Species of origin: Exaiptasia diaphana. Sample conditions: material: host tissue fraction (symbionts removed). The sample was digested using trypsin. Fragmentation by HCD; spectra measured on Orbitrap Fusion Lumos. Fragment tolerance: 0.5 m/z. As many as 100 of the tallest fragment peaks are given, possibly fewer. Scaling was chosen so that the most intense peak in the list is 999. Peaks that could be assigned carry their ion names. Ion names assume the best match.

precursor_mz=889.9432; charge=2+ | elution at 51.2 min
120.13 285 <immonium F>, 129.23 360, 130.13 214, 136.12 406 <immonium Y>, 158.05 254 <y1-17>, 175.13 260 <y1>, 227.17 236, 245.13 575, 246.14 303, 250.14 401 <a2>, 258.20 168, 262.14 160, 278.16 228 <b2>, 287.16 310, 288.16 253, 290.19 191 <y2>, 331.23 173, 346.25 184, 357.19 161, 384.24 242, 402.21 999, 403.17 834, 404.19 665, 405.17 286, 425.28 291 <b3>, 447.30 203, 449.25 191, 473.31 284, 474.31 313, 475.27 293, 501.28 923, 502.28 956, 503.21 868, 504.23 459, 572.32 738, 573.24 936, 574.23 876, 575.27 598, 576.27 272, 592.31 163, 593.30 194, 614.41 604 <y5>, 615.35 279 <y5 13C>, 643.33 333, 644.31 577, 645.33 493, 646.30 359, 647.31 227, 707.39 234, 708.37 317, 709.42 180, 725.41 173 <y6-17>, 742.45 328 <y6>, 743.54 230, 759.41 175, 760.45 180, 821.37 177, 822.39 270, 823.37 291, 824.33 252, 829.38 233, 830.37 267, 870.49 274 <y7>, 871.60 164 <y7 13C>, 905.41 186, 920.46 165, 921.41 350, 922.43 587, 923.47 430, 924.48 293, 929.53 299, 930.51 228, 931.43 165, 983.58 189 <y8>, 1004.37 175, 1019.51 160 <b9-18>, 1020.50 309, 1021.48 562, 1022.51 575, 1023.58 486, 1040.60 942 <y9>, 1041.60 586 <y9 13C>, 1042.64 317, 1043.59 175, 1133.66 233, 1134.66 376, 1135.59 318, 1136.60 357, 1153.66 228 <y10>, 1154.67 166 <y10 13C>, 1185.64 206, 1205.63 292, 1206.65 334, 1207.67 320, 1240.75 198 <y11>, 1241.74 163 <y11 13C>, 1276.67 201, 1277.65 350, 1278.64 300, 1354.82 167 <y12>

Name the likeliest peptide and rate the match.
NYFNSIGLQQPVQDR
Chance of being right: 99%
Runners-up: n/a

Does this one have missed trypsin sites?
There are none.

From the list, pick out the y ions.
y1, y2, y5, y6, y7, y8, y9, y10, y11 and y12.

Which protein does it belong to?
Prenylcysteine lyase domain-containing protein (A0A913Y908), residues 392 to 406.